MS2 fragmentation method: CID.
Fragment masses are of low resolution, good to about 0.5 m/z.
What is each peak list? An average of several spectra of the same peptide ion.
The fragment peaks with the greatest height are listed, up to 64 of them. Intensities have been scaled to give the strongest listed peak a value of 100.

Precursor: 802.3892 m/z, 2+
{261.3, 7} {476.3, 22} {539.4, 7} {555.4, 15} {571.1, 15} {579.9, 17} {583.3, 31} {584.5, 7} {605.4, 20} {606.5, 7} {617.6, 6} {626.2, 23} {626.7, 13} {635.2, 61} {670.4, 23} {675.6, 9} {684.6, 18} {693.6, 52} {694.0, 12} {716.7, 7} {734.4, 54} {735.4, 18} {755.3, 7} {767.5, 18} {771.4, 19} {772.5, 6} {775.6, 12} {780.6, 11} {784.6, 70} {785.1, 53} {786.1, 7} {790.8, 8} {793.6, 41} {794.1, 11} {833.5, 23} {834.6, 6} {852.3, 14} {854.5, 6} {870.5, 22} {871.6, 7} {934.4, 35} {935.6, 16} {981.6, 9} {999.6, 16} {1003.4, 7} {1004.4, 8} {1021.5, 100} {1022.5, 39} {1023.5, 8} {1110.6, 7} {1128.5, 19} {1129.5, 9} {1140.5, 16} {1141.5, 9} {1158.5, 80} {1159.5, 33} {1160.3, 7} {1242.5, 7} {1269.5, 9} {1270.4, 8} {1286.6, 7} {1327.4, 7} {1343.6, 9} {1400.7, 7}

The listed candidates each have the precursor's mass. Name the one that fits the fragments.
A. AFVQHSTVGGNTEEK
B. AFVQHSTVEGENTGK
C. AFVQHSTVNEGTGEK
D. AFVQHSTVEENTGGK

AFVQHSTVEENTGGK, labeled D.

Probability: 99%
Interpreted peaks: 261.3 y3, 476.3 y5, 605.4 y6, 734.4 y7, 833.5 y8, 934.4 y9, 1021.5 y10, 1158.5 y11, 579.9 y11^2, 1286.6 y12, 693.6 y13^2, 583.3 b5, 670.4 b6, 771.4 b7, 870.5 b8, 999.6 b9, 1128.5 b10, 1242.5 b11, 1343.6 b12, 1400.7 b13, 1003.4 y10-H2O, 1140.5 y11-H2O, 684.6 y13-H2O^2, 981.6 b9-H2O, 1110.6 b10-H2O, 555.4 a5, 793.6 p-H2O^2, 606.5 y6 13C, 735.4 y7 13C, 772.5 b7 13C, 834.6 y8 13C, 871.6 b8 13C, 935.6 y9 13C, 1022.5 y10 13C, 1129.5 b10 13C, 1141.5 y11-H2O 13C, 1159.5 y11 13C